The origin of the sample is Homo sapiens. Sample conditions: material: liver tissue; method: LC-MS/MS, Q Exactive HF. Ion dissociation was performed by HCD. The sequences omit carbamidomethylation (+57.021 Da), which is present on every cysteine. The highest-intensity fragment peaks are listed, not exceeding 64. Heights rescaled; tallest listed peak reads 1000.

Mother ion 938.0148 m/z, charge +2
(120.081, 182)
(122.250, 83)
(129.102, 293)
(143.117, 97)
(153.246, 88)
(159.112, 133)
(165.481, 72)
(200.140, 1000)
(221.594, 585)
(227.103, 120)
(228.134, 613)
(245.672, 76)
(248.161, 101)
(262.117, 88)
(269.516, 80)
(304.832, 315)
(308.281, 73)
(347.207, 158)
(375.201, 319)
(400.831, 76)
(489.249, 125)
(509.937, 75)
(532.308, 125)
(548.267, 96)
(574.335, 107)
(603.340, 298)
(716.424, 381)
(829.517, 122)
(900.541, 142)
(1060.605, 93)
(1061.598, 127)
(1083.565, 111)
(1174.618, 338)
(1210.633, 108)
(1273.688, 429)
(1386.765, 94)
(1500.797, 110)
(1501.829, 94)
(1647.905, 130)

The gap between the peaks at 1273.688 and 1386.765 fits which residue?
The gap equals 113.077 and corresponds to leucine or isoleucine (L/I), which has a residue mass of 113.084.

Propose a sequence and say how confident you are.
NIFGGIVNCAIIANGITK 99%

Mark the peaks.
248.161 [y2], 532.308 [y5], 603.340 [y6], 716.424 [y7], 829.517 [y8], 900.541 [y9], 1174.618 [y11], 1273.688 [y12], 1386.765 [y13], 1500.797 [y15], 1647.905 [y16], 228.134 [b2], 375.201 [b3], 489.249 [b5], 129.102 [y1-H2O], 200.140 [a2], 347.207 [a3], 262.117 [internal-FGG], 120.081 [imm(F)]

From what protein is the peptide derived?
Succinate--CoA ligase [GDP-forming] subunit beta, mitochondrial (SUCLG2, Q96I99), residues 361 to 378.

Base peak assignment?
Assignment for m/z 200.140: a2, i.e. the first 2 residues (NI), charge 1+, minus CO.